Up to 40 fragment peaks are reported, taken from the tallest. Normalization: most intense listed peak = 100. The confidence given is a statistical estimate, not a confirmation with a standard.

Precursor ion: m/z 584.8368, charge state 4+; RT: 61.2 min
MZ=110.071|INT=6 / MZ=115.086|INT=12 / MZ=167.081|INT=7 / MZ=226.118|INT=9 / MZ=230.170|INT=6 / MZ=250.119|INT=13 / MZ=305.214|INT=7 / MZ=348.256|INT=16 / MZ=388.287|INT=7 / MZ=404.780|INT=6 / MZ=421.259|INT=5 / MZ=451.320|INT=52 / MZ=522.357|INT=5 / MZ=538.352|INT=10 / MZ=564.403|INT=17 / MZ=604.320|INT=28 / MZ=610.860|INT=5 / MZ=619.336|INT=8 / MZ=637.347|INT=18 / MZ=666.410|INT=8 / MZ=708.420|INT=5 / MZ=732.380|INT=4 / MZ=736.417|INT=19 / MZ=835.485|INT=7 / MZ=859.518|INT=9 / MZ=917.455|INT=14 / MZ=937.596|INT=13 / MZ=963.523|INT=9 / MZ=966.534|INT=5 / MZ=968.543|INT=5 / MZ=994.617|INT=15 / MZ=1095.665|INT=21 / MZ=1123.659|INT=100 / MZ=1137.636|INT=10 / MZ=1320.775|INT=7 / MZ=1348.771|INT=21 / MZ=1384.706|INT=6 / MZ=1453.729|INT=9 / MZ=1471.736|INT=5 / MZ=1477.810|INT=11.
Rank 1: [TMTpro]-K[TMTpro]AEGEPQEES[Dehydrated]PLK[TMTpro] - moderate; [TMTpro]-K[TMTpro]AEGEPQEE[Dehydrated]SPLK[TMTpro] - very weak
Peak labels (first sequence):
MZ=110.071|INT=6 (unknown) / MZ=115.086|INT=12 (unknown) / MZ=167.081|INT=7 (S[Dehydrated]P internal) / MZ=226.118|INT=9 (PQ internal) / MZ=230.170|INT=6 (unknown) / MZ=250.119|INT=13 (unknown) / MZ=305.214|INT=7 (cleaved tag) / MZ=348.256|INT=16 (unknown) / MZ=388.287|INT=7 (unknown) / MZ=404.780|INT=6 (b2^2+) / MZ=421.259|INT=5 (y5-18^2+) / MZ=451.320|INT=52 (y1) / MZ=522.357|INT=5 (unknown) / MZ=538.352|INT=10 (unknown) / MZ=564.403|INT=17 (y2) / MZ=604.320|INT=28 (unknown) / MZ=610.860|INT=5 (b6^2+) / MZ=619.336|INT=8 (unknown) / MZ=637.347|INT=18 (unknown) / MZ=666.410|INT=8 (unknown) / MZ=708.420|INT=5 (unknown) / MZ=732.380|INT=4 (unknown) / MZ=736.417|INT=19 (unknown) / MZ=835.485|INT=7 (unknown) / MZ=859.518|INT=9 (y5) / MZ=917.455|INT=14 (unknown) / MZ=937.596|INT=13 (b3) / MZ=963.523|INT=9 (unknown) / MZ=966.534|INT=5 (unknown) / MZ=968.543|INT=5 (unknown) / MZ=994.617|INT=15 (b4) / MZ=1095.665|INT=21 (a5) / MZ=1123.659|INT=100 (b5) / MZ=1137.636|INT=10 (unknown) / MZ=1320.775|INT=7 (a7) / MZ=1348.771|INT=21 (b7) / MZ=1384.706|INT=6 (unknown) / MZ=1453.729|INT=9 (unknown) / MZ=1471.736|INT=5 (unknown) / MZ=1477.810|INT=11 (b8).

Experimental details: The sample comes from Rattus norvegicus. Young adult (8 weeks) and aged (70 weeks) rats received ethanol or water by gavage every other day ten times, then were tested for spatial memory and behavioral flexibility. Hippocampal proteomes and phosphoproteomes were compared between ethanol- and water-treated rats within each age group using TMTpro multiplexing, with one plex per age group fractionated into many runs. Sample conditions: material: hippocampus; time: aged (70 weeks old at start); extract: phosphopeptide enrichment; tmt mix: ethanol gavage and water gavage rats; fraction: 5. The protease here was trypsin. Data acquired on Q Exactive HF.